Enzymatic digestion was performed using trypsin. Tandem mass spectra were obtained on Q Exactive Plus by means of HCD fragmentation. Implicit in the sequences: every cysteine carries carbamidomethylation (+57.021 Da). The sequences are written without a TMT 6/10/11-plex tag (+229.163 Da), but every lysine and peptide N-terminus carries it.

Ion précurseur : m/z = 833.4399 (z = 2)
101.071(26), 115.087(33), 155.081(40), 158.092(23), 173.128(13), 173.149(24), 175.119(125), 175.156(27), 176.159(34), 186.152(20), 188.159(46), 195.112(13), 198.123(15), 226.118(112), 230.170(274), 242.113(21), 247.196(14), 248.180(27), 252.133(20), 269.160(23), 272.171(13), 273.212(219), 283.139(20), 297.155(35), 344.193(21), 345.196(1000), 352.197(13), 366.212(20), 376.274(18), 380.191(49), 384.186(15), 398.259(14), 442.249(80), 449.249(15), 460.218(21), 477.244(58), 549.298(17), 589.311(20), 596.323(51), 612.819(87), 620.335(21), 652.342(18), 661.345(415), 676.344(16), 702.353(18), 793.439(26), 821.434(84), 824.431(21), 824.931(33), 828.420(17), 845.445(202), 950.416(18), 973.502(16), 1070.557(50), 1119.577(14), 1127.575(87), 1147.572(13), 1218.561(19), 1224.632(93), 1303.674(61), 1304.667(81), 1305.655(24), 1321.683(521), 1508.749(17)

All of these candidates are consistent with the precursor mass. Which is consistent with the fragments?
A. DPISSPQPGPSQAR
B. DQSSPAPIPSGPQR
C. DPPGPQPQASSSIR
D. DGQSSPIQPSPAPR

C, sequence DPPGPQPQASSSIR.

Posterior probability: 0.99
Identified fragments: b1 at 345.20 | y13 at 1321.68 | y13 2+ at 661.35 | whole tag at 230.17 | y8 at 845.45 | y1 at 175.12 | internal PQ at 226.12 | y12 at 1224.63 | y11 at 1127.58 | y12 2+ at 612.82 | b6 at 821.43 | y13-NH3 at 1304.67 | b2 at 442.25 | y13-H2O at 1303.67 | internal PPGPQ at 477.24 | b4 at 596.32 | y10 at 1070.56 | internal PGPQ at 380.19 | internal PG at 155.08 | internal PQA at 297.16 | prec-NH3 2+ at 824.93 | immonium Q at 101.07 | a6 at 793.44 | y1-NH3 at 158.09 | y6 at 620.34 | prec-H2O 2+ at 824.43 | internal GPQ at 283.14 | internal PPG at 252.13 | y13-H2O 2+ at 652.34 | y8-NH3 at 828.42 | y5 at 549.30 | y9 at 973.50 | internal PQAS at 384.19 | internal PQ-CO at 198.12 | internal PP at 195.11